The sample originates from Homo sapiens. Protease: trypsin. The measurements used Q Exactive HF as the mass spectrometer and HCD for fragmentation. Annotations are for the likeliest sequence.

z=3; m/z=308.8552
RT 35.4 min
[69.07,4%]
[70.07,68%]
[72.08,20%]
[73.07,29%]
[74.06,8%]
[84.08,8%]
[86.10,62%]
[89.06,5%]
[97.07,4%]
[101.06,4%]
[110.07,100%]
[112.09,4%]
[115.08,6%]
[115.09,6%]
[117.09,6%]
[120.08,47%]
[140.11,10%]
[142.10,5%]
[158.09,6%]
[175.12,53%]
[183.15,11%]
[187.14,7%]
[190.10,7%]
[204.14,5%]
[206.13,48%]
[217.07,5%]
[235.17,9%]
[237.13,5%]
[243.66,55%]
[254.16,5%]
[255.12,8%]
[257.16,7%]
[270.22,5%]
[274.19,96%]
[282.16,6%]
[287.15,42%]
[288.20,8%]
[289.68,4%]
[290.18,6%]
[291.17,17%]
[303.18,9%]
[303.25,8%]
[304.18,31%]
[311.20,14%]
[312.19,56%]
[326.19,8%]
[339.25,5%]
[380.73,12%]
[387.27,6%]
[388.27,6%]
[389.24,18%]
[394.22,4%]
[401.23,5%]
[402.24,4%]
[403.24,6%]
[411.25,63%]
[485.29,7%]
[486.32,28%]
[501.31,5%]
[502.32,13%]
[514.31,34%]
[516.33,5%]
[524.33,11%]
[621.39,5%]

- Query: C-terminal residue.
  R, that is, arginine.

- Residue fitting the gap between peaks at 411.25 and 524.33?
  That is a gap of 113.08, so it matches leucine or isoleucine (L/I) (residue mass 113.08).

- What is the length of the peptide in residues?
  It contains 7 residues.

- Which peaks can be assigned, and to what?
  - 175.12: y1+
- 274.19: y2+
- 411.25: y3+
- 206.13: y3++
- 524.33: y4+
- 621.39: y5+
- 311.20: y5++
- 389.24: y6++
- 304.18: b2+
- 401.23: b3+
- 514.31: b4+
- 326.19: b5++
- 158.09: y1-NH3+
- 257.16: y2-NH3+
- 380.73: y6-NH3++
- 287.15: b2-NH3+
- 486.32: a4+
- 303.18: precursor-NH3+++
- 237.13: internal-HV
- 254.16: internal-RP
- 70.07: immonium P
- 72.08: immonium V
- 86.10: immonium L/I
- 110.07: immonium H
- 112.09: immonium R-NH3
- 120.08: immonium F

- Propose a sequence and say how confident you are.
  FRPLHVR
Confidence: firm, 99%

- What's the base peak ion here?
  Assignment for m/z 110.07: immonium H, i.e. the immonium ion of histidine.